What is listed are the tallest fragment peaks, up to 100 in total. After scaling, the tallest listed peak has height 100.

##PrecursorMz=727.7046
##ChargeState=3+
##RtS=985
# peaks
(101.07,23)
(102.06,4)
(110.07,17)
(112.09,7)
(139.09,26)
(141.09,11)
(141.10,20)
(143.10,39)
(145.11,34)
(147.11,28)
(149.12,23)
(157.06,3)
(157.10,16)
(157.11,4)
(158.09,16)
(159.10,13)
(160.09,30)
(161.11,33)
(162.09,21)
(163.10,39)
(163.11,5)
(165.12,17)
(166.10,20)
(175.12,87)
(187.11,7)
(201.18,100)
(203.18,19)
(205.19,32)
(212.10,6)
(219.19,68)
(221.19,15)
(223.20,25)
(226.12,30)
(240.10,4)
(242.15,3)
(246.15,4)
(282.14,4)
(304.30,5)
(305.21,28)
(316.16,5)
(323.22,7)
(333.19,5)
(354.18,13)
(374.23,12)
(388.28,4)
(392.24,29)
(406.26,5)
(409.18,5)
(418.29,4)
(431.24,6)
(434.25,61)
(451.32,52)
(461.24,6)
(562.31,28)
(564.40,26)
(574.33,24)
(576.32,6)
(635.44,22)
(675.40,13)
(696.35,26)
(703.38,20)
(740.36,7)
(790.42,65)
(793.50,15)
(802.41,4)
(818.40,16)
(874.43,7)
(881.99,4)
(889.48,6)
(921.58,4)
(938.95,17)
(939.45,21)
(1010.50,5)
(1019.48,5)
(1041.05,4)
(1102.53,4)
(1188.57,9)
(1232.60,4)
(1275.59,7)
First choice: [+304.2054]-EQLDVSSGSRDELQSAR (high)
Mods: an iTRAQ 8-plex tag on the N-terminus
Precursor mass error: -2.6 ppm
Share of listed intensity explained: 31%
Cleavages seen: 11 of 16
Protein: Sarcolemma associated protein b (A0A3Q1EWA1)
Protein positions: 100-116
Precursor neutral mass: 2180.092 Da
Stretches of unproven order: V5-R10
Fragment assignments: 175.12 (y1+), 790.42 (b4+), 434.25 (b1+), 305.21 (whole tag), 562.31 (b2+), 696.35 (y13++), 574.33 (y5+), 101.07 (immonium Q), 703.38 (y6+), 158.09 (y1-NH3+), 818.40 (y7+), 675.40 (b3+), 1275.59 (y12-NH3+), 112.09 (immonium R-NH3), 874.43 (y16++), 461.24 (y4+), 316.16 (y3-NH3+), 406.26 (a1+), 333.19 (y3+), 246.15 (y2+), 102.06 (immonium E), 157.11 (y1-H2O+)

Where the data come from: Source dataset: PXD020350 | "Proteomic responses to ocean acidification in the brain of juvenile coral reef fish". Material from Acanthochromis polyacanthus was analysed. Conditions of this sample: material: whole brain; time: juvenile, 5 weeks old; extract: protein, tryptic peptides, SCX fractionated; mixed channels: control and elevated CO2 (short-term, long-term, inter-generational) for sensitive and tolerant parental phenotypes. Protein digestion was performed with trypsin. Spectrometer: Q Exactive HF.